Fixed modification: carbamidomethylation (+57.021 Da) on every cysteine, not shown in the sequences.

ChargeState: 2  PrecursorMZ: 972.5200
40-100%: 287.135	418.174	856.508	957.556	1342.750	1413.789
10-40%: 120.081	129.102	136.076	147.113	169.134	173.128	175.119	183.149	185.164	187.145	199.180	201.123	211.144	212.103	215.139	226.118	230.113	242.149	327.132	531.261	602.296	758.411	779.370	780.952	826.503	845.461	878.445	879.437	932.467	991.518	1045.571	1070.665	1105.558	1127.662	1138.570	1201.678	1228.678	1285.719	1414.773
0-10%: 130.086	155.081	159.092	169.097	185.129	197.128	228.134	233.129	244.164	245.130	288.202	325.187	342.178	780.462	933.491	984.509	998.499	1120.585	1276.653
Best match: [+43.0058]-SVGMIAGGTGITPMLQVIR
Match confidence: 99%
Elemental formula: C83H146N24O25S2 | Theoretical neutral mass: 1943.0332 Da | Mass error: -4.0 ppm | Measured neutral mass: 1943.025 Da | Residues whose order the peaks leave open: S1-V2, G8-T9, G10-I11, P13-V17
Fragment annotation:
- 175.119: y1
- 185.129: internal IA
- 187.145: internal IT-CO
- 197.128: internal IT-H2O
- 212.103: b2-H2O
- 215.139: internal IT
- 228.134: internal QV
- 230.113: b2
- 242.149: internal LQ
- 245.130: internal MI
- 287.135: b3
- 288.202: y2
- 418.174: b4
- 531.261: b5
- 602.296: b6
- 856.508: y7
- 957.556: y8
- 1127.662: y10
- 1285.719: y12
- 1342.750: y13
- 1413.789: y14

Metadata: Sample from Homo sapiens. Conditions of this sample: run type: fraction series; strain: HEK293; material: cells; dose: 250 µg peptide; fraction: 06. Proteins were cut into peptides with trypsin. Precursor fragmentation: HCD.